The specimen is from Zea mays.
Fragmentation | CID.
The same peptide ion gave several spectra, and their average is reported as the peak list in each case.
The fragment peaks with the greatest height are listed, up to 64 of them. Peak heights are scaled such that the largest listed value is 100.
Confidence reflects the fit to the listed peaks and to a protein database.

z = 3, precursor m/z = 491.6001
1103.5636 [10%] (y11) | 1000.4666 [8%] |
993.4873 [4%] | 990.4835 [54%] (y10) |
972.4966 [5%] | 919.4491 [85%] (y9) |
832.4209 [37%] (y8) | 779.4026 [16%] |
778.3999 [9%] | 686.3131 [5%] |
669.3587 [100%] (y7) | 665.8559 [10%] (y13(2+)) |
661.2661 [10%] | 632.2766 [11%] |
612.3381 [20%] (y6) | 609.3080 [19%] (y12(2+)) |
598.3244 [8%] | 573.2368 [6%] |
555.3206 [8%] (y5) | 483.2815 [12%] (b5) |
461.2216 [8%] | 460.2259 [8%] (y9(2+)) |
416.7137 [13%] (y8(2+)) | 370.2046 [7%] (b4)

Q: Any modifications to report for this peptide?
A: No modifications to list.

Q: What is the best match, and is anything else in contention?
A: AALNLASYGGSHALK
Estimated probability: 99%

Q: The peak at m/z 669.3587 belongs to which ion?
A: What appears at m/z 669.3587 is y7, namely the last 7 residues (GGSHALK), charge 1+.